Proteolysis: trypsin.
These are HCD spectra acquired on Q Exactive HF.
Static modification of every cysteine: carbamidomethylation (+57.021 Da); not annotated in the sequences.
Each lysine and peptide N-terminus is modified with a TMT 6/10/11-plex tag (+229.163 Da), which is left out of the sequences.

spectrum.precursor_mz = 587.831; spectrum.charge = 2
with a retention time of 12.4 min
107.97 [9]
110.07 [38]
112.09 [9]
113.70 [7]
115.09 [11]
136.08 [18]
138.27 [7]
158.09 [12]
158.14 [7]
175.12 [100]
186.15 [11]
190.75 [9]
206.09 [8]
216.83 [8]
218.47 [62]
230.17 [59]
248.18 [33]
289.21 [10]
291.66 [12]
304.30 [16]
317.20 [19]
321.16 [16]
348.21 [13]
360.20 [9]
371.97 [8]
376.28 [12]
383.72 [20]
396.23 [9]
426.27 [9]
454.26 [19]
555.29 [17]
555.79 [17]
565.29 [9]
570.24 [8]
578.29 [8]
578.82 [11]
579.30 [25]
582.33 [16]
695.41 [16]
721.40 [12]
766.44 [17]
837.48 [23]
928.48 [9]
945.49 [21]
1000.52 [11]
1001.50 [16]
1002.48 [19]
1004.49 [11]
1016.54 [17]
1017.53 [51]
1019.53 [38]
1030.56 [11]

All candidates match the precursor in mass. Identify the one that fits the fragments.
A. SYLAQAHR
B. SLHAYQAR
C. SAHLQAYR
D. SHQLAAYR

It's D: SHQLAAYR.

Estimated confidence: 0.99
Ion assignments: 110.07 is imm H, 112.09 is imm R-NH3, 136.08 is imm Y, 158.09 is y1-NH3, 175.12 is y1, 230.17 is whole tag, 289.21 is a1, 317.20 is b1, 321.16 is y2-NH3, 348.21 is b4^2, 383.72 is b5^2, 426.27 is a2, 454.26 is b2, 565.29 is b3-NH3, 578.82 is p-H2O^2, 582.33 is b3, 695.41 is b4, 721.40 is y6, 766.44 is b5, 837.48 is b6